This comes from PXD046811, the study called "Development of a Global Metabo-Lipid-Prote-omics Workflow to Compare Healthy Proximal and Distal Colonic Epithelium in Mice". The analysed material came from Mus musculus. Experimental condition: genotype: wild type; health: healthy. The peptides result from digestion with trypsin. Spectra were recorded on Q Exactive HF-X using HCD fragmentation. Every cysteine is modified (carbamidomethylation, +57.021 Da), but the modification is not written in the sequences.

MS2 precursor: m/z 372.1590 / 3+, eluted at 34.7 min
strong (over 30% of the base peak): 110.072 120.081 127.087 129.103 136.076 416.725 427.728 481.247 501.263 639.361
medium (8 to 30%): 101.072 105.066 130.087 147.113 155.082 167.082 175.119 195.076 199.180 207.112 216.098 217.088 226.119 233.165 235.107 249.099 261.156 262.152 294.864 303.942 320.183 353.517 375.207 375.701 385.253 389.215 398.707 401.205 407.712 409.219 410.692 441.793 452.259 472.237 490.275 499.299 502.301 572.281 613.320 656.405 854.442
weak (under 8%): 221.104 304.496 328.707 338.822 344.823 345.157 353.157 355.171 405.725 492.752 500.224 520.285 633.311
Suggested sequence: EM[Oxidation]EHYFSR
Est. probability: 0.98
Close rivals: none
Chemical formula: C48H67N13O16S | Calculated mass: 1113.4549 Da | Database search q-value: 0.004 | Taxon: Mus musculus
Fragment matches: 110.072 is immonium H, 120.081 is immonium F, 136.076 is immonium Y, 175.119 is y1, 262.152 is y2, 355.171 is y5++, 409.219 is y3, 410.692 is y6-H2O++, 572.281 is y4
Apparently also in the isolation window: IFSQHLQNK (3+), giving 147.113 is y1, 261.156 is y2, 389.215 is y3, 502.301 is y4, 639.361 is y5, 854.442 is y7